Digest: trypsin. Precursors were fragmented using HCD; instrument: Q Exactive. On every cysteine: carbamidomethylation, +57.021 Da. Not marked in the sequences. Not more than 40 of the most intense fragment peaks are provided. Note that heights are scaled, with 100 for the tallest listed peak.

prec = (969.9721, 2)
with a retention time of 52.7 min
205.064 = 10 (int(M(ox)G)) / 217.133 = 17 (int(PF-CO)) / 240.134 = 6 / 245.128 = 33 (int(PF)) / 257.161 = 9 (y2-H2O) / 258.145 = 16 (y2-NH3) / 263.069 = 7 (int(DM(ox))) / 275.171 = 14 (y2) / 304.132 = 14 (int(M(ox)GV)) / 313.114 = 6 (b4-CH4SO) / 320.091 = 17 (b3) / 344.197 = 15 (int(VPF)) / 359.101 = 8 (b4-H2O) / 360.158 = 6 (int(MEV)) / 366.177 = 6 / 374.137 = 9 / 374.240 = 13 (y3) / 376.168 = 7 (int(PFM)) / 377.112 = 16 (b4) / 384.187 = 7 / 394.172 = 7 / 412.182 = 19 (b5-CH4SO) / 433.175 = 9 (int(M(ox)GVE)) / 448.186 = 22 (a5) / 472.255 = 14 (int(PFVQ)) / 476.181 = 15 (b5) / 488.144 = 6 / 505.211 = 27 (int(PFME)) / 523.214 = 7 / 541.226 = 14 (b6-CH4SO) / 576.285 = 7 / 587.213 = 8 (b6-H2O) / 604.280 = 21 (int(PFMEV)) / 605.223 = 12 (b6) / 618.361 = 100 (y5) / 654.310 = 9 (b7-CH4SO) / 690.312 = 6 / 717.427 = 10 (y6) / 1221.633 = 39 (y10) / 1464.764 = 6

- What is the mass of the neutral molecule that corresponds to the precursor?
  1937.930 Da = 2 × (m/z − 1.00728).

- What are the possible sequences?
  1. GDM(ox)GVEIPFMEVPFVQK (prob. 99%)